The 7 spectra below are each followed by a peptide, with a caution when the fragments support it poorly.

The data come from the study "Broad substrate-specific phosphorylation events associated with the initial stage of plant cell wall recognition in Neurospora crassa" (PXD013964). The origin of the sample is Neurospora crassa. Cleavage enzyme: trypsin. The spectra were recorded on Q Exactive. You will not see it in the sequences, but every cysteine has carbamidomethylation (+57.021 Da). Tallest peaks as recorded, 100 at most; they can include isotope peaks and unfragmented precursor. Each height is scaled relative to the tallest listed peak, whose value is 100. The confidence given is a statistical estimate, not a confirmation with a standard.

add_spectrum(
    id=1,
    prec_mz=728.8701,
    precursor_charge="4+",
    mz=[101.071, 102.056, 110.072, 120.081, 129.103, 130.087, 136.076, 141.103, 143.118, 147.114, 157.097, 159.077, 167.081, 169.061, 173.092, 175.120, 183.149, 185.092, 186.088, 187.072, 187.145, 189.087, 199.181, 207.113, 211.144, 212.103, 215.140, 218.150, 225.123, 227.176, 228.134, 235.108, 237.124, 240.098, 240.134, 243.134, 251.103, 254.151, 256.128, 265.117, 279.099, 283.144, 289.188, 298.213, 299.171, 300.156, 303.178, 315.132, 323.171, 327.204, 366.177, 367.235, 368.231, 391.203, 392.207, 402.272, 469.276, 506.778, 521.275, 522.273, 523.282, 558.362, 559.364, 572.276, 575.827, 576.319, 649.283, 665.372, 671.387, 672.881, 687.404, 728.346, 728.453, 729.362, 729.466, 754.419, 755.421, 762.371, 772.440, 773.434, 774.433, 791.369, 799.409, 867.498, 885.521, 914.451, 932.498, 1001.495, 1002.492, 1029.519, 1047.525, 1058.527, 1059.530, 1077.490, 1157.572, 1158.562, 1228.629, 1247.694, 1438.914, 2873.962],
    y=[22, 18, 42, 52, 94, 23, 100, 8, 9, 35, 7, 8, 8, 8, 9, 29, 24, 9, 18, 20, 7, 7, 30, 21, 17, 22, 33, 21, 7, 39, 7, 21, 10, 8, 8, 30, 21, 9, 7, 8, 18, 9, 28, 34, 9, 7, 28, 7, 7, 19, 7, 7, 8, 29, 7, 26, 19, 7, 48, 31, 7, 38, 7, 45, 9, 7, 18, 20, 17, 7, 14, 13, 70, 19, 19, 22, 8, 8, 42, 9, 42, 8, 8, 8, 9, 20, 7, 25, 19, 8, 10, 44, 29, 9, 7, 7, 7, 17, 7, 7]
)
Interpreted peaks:
147.114,y1 +K
218.150,y2 +A
289.188,y3 +A
402.272,y4 +L
558.362,y6 +GV
687.404,y7 +E
774.433,y8 +S
932.498,y10 +GT
1047.525,y11 +D
157.097,b2 +VG
671.387,b7
772.440,b8 +T
885.521,b9 +I
130.087,y1-NH3
1029.519,y11-H2O
754.419,b8-H2O
867.498,b9-H2O
129.103,a2
240.134,int PAA
299.171,int IGQ
315.132,int GQE
368.231,int KPAA
101.071,Imm-Q
102.056,Imm-E
120.081,Imm-F
136.076,Imm-Y
559.364,y6 M+1
755.421,b8-H2O M+1
Assignment: VGFKPAATIGQEQTTATYDGTSEGVLAAK selected as M+1 (70%); else VGFKPAATIGQEQ[Deamidated]TTATYDGTSEGVLAAK (15%); else VGFKPAATIGQ[Deamidated]EQTTATYDGTSEGVLAAK (10%)

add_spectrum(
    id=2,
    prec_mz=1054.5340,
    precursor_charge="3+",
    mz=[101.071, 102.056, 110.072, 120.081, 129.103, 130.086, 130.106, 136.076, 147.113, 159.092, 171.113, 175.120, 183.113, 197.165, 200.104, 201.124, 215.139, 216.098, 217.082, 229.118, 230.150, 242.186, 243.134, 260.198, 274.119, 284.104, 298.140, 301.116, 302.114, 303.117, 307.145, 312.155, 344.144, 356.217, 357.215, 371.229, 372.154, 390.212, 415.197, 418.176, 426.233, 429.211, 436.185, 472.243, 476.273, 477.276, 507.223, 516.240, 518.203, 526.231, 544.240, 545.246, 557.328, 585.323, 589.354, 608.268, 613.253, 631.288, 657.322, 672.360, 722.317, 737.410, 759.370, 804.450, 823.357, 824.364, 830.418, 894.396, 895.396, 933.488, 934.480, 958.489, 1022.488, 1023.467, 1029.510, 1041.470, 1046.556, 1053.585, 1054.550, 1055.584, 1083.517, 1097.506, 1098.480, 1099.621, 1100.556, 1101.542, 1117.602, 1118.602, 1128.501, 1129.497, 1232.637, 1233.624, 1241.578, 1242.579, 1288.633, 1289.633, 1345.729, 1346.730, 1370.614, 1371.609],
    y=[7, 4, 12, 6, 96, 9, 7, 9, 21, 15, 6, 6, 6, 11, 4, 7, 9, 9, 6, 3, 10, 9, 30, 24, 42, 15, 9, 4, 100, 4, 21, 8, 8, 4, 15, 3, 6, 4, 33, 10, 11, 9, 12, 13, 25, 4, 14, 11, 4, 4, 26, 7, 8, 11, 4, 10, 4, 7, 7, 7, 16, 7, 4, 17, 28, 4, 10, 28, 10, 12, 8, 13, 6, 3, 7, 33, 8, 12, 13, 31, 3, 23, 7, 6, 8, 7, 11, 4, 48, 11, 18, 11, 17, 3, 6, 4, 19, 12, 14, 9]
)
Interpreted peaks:
147.113,y1 +K
260.198,y2 +L
476.273,y4 +SE
589.354,y5 +I
804.450,y7 +SQ
933.488,y8 +E
1046.556,y9 +L
1117.602,y10 +A
1232.637,y11 +D
1345.729,y12 +L
737.410,y13++ +K
1288.633,y25++
242.186,b2 +KI
357.215,b3 +D
472.243,b4 +D
585.323,b5 +L
672.360,b6 +S
830.418,b8 +SA
958.489,b9 +Q
1029.510,b10 +A
1100.556,b11 +A
1022.488,b20++
129.103,y1-H2O
130.086,y1-NH3
371.229,y3-H2O
1099.621,y10-H2O
1083.517,b11-NH3
557.328,a5
301.116,int AND
344.144,int IDD
372.154,int AAND
101.071,Imm-Q
102.056,Imm-E
130.106,y1-H2O M+1
477.276,y4 M+1
1118.602,y10 M+1
1346.730,y12 M+1
Assignment: KIDDLSSAQAANDADATKLDALESQISELK selected as M+1 (99%)

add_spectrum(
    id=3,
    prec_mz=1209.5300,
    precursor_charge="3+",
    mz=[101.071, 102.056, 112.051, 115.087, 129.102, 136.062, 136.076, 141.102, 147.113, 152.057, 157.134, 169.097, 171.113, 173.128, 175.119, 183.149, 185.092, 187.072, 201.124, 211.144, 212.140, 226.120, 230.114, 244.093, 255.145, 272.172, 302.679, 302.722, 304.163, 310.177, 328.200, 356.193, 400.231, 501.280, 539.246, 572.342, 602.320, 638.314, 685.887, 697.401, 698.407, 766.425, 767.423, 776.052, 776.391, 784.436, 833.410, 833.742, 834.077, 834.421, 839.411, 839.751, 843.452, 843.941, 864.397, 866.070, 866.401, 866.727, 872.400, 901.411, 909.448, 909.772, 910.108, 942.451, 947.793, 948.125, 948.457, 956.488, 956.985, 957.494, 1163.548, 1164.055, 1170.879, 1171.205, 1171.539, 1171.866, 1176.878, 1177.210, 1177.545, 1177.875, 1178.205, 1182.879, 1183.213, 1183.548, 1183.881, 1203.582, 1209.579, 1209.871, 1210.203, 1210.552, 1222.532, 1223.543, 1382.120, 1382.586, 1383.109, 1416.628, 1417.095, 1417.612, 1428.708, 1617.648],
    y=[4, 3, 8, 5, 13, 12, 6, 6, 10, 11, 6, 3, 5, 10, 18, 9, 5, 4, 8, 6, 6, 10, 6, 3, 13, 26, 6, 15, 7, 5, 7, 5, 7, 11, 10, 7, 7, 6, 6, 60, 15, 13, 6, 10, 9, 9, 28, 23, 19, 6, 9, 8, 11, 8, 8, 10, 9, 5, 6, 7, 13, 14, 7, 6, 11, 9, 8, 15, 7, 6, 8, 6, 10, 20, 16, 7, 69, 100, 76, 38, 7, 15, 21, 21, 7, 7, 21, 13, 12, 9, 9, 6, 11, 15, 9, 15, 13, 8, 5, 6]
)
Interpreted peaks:
175.119,y1 +R
272.172,y2 +P
400.231,y3 +Q
501.280,y4 +T
697.401,y6 +PV
864.397,y7 +S[Phospho]
201.124,b2 +SL
1617.648,b14
1382.120,b24++
255.145,y2-NH3
766.425,y7-H3PO4
843.452,y15-H3PO4++
956.488,y17-H3PO4++
1416.628,b25-H3PO4++
173.128,a2
1176.878,prec-H3PO4+++
226.120,int PQ
230.114,int TQ
244.093,int NE
101.071,Imm-Q
102.056,Imm-E
698.407,y6 M+1
767.423,y7-H3PO4 M+1
956.985,y17-H3PO4++ M+1
957.494,y17-H3PO4++ M+2
1177.210,prec-H3PO4+++ M+1
1177.545,prec-H3PO4+++ M+2
1177.875,prec-H3PO4+++ M+3
Assignment: SLNEEDDIDGDREEPETRPQPPQDS[Phospho]PVTQPR (90%)

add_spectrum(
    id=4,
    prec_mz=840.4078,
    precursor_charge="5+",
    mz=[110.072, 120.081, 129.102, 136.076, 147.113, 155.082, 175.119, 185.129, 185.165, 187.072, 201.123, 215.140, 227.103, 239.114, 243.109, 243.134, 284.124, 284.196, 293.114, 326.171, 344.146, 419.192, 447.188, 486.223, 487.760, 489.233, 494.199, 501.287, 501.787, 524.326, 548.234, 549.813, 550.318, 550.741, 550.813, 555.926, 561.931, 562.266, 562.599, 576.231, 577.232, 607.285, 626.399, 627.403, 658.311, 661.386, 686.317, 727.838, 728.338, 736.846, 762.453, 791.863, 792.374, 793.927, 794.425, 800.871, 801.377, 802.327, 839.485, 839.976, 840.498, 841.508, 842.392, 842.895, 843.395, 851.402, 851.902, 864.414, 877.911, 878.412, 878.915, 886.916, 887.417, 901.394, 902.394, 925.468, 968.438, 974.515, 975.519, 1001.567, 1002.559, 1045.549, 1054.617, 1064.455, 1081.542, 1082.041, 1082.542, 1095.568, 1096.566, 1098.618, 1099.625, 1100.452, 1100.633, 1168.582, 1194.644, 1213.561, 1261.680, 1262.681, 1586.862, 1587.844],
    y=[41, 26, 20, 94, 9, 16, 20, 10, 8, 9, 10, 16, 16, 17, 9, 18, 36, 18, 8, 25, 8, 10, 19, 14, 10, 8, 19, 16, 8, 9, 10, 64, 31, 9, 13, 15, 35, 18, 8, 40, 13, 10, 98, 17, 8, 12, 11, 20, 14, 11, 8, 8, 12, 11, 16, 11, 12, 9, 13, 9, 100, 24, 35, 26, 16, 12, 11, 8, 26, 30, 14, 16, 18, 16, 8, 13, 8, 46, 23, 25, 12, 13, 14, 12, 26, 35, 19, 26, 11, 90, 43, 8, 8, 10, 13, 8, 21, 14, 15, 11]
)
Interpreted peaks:
175.119,y1 +R
524.326,y4 +HLV
661.386,y5 +H
1001.567,y9
501.287,y9++
1098.618,y10 +P
549.813,y10++
1261.680,y11 +Y
1586.862,y14 +PEV
793.927,y14++
1081.542,y19++
239.114,b2 +HT
494.199,b8++
550.741,b9++ +I
1213.561,b10 +L
607.285,b10++
686.317,b12++ +TG
736.846,b13++ +T
800.871,b14++ +Q
851.402,b15++ +T
886.916,b16++ +A
968.438,b17++ +Y
727.838,b13-H2O++
791.863,b14-H2O++
792.374,b14-NH3++
842.392,b15-H2O++
877.911,b16-H2O++
155.082,int PG
187.072,int AD
215.140,int LT
227.103,int EP
284.124,int PGE
293.114,int EY
326.171,int PEV
447.188,int PGEY
489.233,int PEVY
576.231,int PGEYE
110.072,Imm-H
120.081,Imm-F
136.076,Imm-Y
501.787,y9++ M+1
550.318,y10++ M+1
577.232,int PGEYE M+1
728.338,b13-H2O++ M+1
794.425,y14++ M+1
801.377,b14++ M+1
842.895,b15-H2O++ M+1
843.395,b15-H2O++ M+2
851.902,b15++ M+1
878.412,b16-H2O++ M+1
878.915,b16-H2O++ M+2
887.417,b16++ M+1
1082.041,y19++ M+1
1082.542,y19++ M+2
1099.625,y10 M+1
1100.633,y10 M+2
1262.681,y11 M+1
Assignment: HTADDYFHILTGTQTAYVPGEYEPEVYPPGSVHHLVR selected as M+2 (99%)

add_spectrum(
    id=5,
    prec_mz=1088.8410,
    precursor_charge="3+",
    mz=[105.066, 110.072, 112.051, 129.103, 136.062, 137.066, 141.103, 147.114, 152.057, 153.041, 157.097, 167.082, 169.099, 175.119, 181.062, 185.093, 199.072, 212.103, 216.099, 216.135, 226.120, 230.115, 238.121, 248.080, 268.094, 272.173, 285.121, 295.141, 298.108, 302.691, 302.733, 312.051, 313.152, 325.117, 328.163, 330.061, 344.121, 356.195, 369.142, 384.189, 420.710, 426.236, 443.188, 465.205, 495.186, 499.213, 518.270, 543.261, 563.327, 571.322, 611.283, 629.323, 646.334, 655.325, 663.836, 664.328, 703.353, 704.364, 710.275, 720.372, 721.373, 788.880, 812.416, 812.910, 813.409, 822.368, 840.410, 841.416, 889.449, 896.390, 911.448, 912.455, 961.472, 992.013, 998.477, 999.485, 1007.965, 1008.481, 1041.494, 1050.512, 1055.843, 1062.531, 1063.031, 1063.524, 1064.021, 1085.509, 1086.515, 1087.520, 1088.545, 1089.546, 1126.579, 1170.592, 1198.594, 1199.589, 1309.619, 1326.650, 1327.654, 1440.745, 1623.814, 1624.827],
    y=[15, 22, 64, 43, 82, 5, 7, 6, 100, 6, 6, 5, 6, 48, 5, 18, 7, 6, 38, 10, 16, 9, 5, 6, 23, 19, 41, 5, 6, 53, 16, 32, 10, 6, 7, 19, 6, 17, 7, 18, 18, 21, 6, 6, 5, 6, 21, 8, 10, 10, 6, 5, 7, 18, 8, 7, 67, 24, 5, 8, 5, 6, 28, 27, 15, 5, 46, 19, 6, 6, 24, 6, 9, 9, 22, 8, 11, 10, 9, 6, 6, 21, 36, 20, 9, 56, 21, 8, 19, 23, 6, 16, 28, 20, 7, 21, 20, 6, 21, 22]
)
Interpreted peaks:
175.119,y1 +R
518.270,y5
646.334,y6 +Q
703.353,y7 +G
840.410,y8 +H
420.710,y8++
911.448,y9 +A
998.477,y10 +S
1085.509,y11 +S
543.261,y11++
1198.594,y12 +L
1326.650,y13 +Q
663.836,y13++
720.372,y14++ +I
1623.814,y16 +PS
812.416,y16++
1062.531,y21++
1126.579,y22++ +K
216.099,b2 +SQ
1309.619,y13-NH3
655.325,y13-NH3++
199.072,b2-NH3
285.121,b3-H2O
384.189,b4-H2O
499.213,b5-H2O
1041.494,b11-H3PO4
157.097,int PS-CO
167.082,int PS-H2O
185.093,int PS
212.103,int PN
295.141,int PNT-H2O
313.152,int PNT
328.163,int GGNV
344.121,int DGGN
426.236,int PSIQ
110.072,Imm-H
841.416,y8 M+1
912.455,y9 M+1
999.485,y10 M+1
1063.031,y21++ M+1
1063.524,y21++ M+2
1064.021,y21++ M+3
1086.515,y11 M+1
1087.520,y11 M+2
1199.589,y12 M+1
1327.654,y13 M+1
1624.827,y16 M+1
Assignment: SQSVDGGNVS[Phospho]KPNTSTPSIQLSSAHGQGSAQR selected as M+2 (45%); else SQS[Phospho]VDGGNVSKPNTSTPSIQLSSAHGQGSAQR selected as M+2 (40%)

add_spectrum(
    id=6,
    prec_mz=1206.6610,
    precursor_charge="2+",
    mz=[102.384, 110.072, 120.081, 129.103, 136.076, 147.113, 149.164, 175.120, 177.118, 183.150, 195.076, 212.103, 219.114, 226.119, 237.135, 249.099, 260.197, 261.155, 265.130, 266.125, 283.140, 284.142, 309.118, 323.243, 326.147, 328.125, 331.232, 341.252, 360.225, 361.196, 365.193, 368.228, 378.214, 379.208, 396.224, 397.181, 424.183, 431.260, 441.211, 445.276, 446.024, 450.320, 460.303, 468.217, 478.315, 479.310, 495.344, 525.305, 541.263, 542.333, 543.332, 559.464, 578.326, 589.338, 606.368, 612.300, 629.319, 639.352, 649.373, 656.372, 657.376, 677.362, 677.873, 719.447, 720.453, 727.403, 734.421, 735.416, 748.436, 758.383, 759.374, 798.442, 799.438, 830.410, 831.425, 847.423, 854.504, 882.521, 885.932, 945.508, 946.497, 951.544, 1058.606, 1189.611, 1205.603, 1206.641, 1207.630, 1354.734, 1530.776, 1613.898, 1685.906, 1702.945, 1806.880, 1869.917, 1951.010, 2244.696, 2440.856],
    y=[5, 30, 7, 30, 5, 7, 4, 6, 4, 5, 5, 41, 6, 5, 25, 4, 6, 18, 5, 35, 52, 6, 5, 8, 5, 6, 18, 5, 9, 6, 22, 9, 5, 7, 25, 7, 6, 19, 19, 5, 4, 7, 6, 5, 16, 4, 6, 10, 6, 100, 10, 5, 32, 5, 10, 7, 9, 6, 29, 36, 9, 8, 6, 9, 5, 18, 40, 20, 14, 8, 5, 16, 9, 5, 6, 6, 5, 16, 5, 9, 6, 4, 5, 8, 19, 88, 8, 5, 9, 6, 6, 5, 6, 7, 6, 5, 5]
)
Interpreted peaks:
147.113,y1 +K
260.197,y2 +L
331.232,y3 +A
445.276,y4 +N
542.333,y5 +P
656.372,y6 +N
727.403,y7 +A
798.442,y8 +A
945.508,y9 +F
1058.606,y10 +L
341.252,b3 +KLV
478.315,b4 +H
606.368,b5 +Q
719.447,b6 +L
882.521,b7 +Y
677.362,b12++
1613.898,b14 +LF
129.103,y1-H2O
525.305,y5-NH3
639.352,y6-NH3
1354.734,y13-NH3
323.243,b3-H2O
460.303,b4-H2O
589.338,b5-NH3
951.544,b8-H2O
450.320,a4
283.140,int ANP
326.147,int NPN
365.193,int VHQ
379.208,int HQL
396.224,int PNAL
397.181,int ANPN
110.072,Imm-H
120.081,Imm-F
136.076,Imm-Y
284.142,int ANP M+1
543.332,y5 M+1
657.376,y6 M+1
720.453,b6 M+1
799.438,y8 M+1
Assignment: KLVHQLYSANQALFAANPNALK selected as M+1 (45%); else KLVHQLYSANQ[Deamidated]ALFAANPNALK (30%); else KLVHQLYSAN[Deamidated]QALFAANPNALK (10%)

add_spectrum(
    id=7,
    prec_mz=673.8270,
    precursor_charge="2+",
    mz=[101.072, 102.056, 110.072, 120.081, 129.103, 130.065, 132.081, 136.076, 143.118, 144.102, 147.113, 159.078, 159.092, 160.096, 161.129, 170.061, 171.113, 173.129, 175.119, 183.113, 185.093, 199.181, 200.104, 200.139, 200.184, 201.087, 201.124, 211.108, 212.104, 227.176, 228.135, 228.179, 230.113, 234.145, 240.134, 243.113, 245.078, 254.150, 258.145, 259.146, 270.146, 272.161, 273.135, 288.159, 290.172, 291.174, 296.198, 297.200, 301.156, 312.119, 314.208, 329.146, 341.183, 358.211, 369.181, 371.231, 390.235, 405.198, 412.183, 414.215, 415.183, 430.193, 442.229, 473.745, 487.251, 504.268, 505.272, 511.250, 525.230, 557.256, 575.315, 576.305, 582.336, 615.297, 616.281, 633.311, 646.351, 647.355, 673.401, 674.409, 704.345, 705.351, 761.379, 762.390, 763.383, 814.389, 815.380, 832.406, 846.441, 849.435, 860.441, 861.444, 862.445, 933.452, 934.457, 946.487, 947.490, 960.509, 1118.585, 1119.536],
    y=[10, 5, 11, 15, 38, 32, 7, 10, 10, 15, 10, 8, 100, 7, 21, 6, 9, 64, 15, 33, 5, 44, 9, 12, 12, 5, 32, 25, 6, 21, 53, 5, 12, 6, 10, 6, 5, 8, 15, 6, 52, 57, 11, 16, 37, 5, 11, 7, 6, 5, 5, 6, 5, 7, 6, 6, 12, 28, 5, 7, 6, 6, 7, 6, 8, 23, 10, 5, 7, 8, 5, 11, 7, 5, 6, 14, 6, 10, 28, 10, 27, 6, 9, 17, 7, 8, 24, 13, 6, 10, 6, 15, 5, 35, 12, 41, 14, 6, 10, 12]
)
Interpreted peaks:
147.113,y1 +K
290.172,y2 +E[Methyl]
405.198,y3 +D
504.268,y4 +V
633.311,y5 +E
704.345,y6 +A
832.406,y7 +Q
933.452,y8 +T
1119.536,y9 +W
228.135,b2 +LN
414.215,b3 +W
129.103,y1-H2O
272.161,y2-H2O
615.297,y5-H2O
616.281,y5-NH3
814.389,y7-H2O
815.380,y7-NH3
211.108,b2-NH3
200.139,a2
329.146,int QAE
415.183,int AEVD
430.193,int TQAE
101.072,Imm-Q
102.056,Imm-E
159.092,Imm-W
160.096,Imm-W M+1
291.174,y2 M+1
505.272,y4 M+1
705.351,y6 M+1
934.457,y8 M+1
Assignment: LNWTQAEVDE[Methyl]K (85%)